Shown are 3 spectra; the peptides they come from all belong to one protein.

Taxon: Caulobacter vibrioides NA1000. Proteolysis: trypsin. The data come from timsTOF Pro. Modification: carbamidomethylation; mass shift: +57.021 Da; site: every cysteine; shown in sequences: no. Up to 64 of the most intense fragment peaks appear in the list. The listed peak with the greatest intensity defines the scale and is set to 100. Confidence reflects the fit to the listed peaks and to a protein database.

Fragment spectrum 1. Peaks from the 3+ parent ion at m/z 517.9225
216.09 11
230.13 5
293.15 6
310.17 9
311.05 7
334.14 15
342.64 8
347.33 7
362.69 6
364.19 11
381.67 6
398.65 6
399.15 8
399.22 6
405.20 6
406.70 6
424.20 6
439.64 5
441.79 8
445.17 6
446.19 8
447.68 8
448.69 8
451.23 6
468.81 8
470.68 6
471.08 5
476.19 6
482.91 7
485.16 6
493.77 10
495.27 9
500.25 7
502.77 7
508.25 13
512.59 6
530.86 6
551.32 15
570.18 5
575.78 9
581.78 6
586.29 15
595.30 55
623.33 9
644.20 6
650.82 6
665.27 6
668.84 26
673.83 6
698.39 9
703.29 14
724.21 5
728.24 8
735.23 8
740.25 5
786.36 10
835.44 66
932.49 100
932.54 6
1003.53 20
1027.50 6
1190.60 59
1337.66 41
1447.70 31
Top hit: SQFGEAPHFLGAYK, 99%
Labelled peaks: 216.09 b2 | 293.15 y2-NH3 | 310.17 y2 | 334.14 internal-FGE | 495.27 internal-PHFL | 551.32 y5 | 586.29 y11-H2O++ | 595.30 y11++ | 668.84 y12++ | 698.39 y6 | 835.44 y7 | 932.49 y8 | 1003.53 y9 | 1447.70 y13-NH3

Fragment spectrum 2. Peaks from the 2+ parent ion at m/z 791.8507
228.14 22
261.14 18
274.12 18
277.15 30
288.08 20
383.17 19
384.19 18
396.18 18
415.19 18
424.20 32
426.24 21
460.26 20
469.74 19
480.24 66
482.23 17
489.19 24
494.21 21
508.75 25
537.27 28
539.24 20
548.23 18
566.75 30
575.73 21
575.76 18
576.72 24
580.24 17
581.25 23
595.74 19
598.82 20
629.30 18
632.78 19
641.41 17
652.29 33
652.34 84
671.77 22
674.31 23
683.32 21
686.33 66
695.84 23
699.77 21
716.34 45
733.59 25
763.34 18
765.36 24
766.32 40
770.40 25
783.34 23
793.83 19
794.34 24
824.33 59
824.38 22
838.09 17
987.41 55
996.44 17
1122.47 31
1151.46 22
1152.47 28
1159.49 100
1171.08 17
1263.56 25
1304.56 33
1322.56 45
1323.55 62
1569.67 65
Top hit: TAPPDGLGDDGYYLE, 99%
Labelled peaks: 261.14 y2 | 288.08 internal-GDD | 424.20 y3 | 480.24 internal-PPDGL | 482.23 b5 | 537.27 internal-PPDGLG | 539.24 b6 | 652.34 b7 | 783.34 p-NH3++ | 824.38 b9 | 996.44 b11 | 1159.49 b12 | 1304.56 b13-H2O | 1322.56 b13

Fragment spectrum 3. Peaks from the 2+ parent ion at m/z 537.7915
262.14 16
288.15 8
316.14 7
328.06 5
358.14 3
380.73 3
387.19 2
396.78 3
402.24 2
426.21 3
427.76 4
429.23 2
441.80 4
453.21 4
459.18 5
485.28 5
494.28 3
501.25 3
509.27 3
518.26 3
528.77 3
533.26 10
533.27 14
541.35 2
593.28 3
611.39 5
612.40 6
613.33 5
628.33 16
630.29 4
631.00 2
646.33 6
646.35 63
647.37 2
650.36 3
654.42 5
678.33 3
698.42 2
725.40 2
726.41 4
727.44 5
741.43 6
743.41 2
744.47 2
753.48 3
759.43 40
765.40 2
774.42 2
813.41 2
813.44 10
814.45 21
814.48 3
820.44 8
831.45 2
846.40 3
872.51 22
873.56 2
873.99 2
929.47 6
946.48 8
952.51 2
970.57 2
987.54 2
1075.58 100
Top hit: SDLLIRDDK, 99%
Labelled peaks: 262.14 y2 | 316.14 b3 | 427.76 y7-H2O++ | 429.23 b4 | 485.28 y8-H2O++ | 494.28 y8++ | 533.26 y4 | 646.35 y5 | 698.42 b6 | 741.43 y6-H2O | 759.43 y6 | 813.44 b7 | 872.51 y7 | 987.54 y8

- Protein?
  LPS-assembly protein LptD (lptD, A0A0H3CA88).

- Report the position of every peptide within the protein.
  TAPPDGLGDDGYYLE (58-72), SDLLIRDDK (73-81), SQFGEAPHFLGAYK (456-469).

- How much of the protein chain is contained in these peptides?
  5% (38 of 809 residues).